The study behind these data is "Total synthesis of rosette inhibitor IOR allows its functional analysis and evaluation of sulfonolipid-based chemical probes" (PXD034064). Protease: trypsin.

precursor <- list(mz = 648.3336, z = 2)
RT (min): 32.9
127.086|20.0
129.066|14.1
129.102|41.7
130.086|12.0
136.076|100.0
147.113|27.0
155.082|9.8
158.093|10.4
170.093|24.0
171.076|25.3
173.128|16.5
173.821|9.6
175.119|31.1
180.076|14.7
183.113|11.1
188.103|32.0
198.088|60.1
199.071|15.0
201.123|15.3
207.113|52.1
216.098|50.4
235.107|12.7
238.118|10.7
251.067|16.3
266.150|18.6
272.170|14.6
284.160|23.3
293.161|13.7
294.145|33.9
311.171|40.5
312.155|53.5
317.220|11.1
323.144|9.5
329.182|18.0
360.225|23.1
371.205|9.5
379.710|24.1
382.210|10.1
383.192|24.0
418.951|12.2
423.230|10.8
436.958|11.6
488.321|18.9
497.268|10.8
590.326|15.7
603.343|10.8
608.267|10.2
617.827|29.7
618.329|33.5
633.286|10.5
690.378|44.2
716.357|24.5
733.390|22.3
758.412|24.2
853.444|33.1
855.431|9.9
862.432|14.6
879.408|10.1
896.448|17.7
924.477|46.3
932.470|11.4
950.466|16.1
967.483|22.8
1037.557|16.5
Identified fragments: no ion series assigned
Candidate: unassigned
Measured neutral mass: 1294.653 Da